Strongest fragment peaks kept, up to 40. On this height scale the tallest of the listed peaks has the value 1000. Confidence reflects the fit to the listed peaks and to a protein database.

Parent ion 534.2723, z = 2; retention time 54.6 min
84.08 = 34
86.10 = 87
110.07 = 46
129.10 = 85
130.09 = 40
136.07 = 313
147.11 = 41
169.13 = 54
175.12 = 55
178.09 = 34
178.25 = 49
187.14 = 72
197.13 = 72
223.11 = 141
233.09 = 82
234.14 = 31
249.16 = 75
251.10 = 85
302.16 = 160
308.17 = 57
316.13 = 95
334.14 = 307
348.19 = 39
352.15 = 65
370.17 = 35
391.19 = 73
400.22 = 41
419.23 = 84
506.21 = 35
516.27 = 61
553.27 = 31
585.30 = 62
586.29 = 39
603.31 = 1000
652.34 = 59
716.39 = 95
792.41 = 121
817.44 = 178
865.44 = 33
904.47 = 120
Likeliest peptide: YSTLPSANSK (prob. 0.99)
Mods: none
Chemical formula: C46H74N12O17
Precursor mass error: +0.5 ppm
Stretches of unproven order: P5-S6
Matched peaks: 84.08: imm(K-17), 86.10: imm(L/I), 129.10: y1-18, 130.09: y1-17, 136.07: imm(Y), 147.11: y1, 223.11: a2, 233.09: b2-18, 234.14: y2, 251.10: b2, 302.16: y6^2+, 334.14: b3-18, 348.19: y3, 352.15: b3, 370.17: int(PSAN), 400.22: y8-18^2+, 419.23: y4, 585.30: y6-18, 586.29: y6-17, 603.31: y6, 716.39: y7, 817.44: y8, 904.47: y9

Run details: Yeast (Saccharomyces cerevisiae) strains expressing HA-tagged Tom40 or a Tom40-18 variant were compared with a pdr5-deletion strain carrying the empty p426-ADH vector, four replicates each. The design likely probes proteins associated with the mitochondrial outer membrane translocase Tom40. The sample: organism: Saccharomyces cerevisiae. The protease used was trypsin. Fragmentation = HCD.